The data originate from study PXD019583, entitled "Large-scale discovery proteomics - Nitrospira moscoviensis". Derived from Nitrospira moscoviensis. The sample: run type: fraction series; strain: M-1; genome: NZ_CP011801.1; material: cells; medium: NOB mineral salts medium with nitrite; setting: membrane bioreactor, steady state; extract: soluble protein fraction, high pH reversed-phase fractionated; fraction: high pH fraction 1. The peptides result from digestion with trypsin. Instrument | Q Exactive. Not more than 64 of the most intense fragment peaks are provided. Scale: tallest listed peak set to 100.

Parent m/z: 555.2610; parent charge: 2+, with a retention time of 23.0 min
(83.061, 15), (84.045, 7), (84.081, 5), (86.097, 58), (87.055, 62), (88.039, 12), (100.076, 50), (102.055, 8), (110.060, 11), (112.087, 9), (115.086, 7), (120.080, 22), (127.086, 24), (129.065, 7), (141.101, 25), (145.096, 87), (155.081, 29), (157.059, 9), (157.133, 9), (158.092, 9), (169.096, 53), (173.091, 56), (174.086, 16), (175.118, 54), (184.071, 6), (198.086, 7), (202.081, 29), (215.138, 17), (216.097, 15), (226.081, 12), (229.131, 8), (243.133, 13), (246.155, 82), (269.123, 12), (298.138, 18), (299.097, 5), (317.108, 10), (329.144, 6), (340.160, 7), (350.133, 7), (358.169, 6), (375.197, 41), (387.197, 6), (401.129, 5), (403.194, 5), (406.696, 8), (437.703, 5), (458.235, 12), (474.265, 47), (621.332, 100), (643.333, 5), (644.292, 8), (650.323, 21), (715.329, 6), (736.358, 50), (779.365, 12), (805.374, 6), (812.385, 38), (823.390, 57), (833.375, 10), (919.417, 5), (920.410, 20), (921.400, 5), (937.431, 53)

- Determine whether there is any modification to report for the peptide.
  None to report.

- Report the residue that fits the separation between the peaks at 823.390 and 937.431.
  Between the peaks lies a gap of 114.041, matching asparagine (N), for which the residue mass is 114.043.

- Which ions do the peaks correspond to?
  175.118 is y1; 246.155 is y2; 375.197 is y3; 474.265 is y4; 621.332 is y5; 736.358 is y6; 823.390 is y7; 937.431 is y8; 173.091 is b2; 158.092 is y1-NH3; 229.131 is y2-NH3; 358.169 is y3-NH3; 805.374 is y7-H2O; 403.194 is y7-H2O++; 919.417 is y8-H2O; 920.410 is y8-NH3; 155.081 is b2-H2O; 269.123 is b3-H2O; 145.096 is a2; 174.086 is int NS-CO; 184.071 is int NS-H2O; 198.086 is int TN-H2O; 202.081 is int NS; 216.097 is int TN; 299.097 is int NSD-H2O; 317.108 is int NSD; 350.133 is int SDF; 84.045 is immonium E-H2O; 87.055 is immonium N; 88.039 is immonium D; 102.055 is immonium E; 112.087 is immonium R-NH3; 120.080 is immonium F

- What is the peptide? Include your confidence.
  ATNSDFVEAR (very strong, 99%)